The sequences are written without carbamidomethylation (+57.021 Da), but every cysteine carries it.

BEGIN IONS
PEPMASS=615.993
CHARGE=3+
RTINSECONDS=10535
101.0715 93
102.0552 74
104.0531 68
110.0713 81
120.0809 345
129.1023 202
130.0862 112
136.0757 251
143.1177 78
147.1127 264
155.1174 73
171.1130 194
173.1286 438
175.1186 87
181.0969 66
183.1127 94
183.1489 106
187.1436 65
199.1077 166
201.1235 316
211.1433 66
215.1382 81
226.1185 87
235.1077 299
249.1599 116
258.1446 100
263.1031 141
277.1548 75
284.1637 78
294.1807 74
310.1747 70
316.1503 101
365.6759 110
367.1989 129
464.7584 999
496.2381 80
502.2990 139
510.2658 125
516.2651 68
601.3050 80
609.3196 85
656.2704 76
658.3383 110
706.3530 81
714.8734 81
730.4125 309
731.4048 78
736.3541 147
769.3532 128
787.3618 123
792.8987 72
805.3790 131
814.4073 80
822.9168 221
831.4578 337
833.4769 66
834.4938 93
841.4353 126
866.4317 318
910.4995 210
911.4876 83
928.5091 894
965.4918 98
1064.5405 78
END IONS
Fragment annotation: 464.7584 y8^2+ | 928.5091 y8 | 173.1286 a2 | 831.4578 y7 | 201.1235 b2 | 730.4125 y6 | 147.1127 y1 | 910.4995 y8-H2O | 129.1023 y1-H2O | 171.1130 internal GI | 199.1077 internal PT | 502.2990 y4 | 805.3790 b8 | 787.3618 b8-H2O | 130.0862 y1-NH3 | 183.1489 internal IP-CO | 316.1503 internal TVD | 258.1446 y2-NH3 | 183.1127 b2-H2O | 101.0715 imm Q | 911.4876 y8-NH3 | 215.1382 internal TL | 143.1177 internal GI-CO | 284.1637 b3-H2O | 104.0531 imm M | 516.2651 b5 | 181.0969 internal PT-H2O | 211.1433 internal IP | 187.1436 internal TL-CO
Top hit: LSTVDMTGIPTLDNLQK
Probability correct: 99%
Intensity explained: 59%

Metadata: Species: Homo sapiens. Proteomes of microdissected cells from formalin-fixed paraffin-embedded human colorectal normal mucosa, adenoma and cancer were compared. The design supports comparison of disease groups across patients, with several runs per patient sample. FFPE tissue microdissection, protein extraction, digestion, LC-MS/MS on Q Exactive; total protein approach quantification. Conditions of this sample: material: colorectal tissue, microdissected cells (FFPE); clinical group: cancer. Digestion enzyme: trypsin. Fragmentation was carried out by HCD.